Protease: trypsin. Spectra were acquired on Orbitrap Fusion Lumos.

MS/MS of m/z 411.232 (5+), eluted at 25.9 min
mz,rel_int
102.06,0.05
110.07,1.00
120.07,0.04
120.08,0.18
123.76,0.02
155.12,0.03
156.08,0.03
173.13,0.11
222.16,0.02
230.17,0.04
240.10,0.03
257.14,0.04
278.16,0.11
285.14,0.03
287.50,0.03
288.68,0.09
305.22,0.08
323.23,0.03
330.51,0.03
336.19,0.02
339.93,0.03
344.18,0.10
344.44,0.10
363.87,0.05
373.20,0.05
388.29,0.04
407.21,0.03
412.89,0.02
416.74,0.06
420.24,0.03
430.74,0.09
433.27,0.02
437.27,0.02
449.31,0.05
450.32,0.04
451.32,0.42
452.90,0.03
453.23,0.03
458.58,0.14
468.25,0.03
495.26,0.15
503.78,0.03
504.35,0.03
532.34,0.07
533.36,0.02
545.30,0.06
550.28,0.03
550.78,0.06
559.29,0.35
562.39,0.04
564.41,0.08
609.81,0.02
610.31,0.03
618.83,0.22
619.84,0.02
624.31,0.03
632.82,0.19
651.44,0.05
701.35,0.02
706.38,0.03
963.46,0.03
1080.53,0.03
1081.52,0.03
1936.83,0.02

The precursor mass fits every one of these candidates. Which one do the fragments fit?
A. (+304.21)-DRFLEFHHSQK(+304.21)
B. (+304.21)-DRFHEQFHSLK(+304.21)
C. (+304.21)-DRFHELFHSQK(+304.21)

B, (+304.21)-DRFHEQFHSLK(+304.21). Matches among the b and y ions: 3 for A, 12 for B and 7 for C.

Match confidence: 0.99
Assignments:
- 102.06: imm E
- 110.07: imm H
- 120.08: imm F
- 287.50: b4 3+
- 288.68: b2 2+
- 305.22: tag ion
- 330.51: b5 3+
- 373.20: b6 3+
- 420.24: b1
- 430.74: b4 2+
- 451.32: y1
- 495.26: b5 2+
- 550.28: b6-H2O 2+
- 550.78: b6-NH3 2+
- 559.29: b6 2+
- 564.41: y2
- 624.31: b7-NH3 2+
- 632.82: b7 2+
- 651.44: y3
- 706.38: b3-NH3